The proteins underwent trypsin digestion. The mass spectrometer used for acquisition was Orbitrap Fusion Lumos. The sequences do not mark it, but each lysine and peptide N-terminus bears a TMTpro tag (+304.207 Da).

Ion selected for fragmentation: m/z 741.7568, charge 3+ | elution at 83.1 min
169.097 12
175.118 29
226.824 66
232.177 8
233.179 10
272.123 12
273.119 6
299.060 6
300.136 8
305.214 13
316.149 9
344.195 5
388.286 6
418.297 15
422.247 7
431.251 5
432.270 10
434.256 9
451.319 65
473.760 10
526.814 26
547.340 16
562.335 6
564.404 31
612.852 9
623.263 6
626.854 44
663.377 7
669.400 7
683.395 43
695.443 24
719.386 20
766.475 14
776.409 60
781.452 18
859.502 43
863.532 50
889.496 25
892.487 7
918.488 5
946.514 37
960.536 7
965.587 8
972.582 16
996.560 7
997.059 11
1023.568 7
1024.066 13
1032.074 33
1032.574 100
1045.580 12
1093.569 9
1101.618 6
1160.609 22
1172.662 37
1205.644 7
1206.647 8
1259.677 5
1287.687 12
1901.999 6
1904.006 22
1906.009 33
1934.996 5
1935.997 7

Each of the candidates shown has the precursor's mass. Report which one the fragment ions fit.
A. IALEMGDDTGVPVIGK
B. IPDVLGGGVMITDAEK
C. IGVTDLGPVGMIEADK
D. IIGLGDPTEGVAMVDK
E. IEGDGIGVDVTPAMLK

Answer: E
Matched ions (b and y): 2 for A, 2 for B, 2 for C, 4 for D and 15 for E.

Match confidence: near certain, 99%
Marked peaks:
ion	m/z
y1	451.319
y2	564.404
y3	695.443
y4	766.475
y5	863.532
y5++	432.270
b1	418.297
b2	547.340
b4	719.386
b5	776.409
b6	889.496
b7	946.514
b8	1045.580
b9	1160.609
b10	1259.677
int. GVD	272.123
int. PAM	300.136
int. DVT	316.149
tag ion	305.214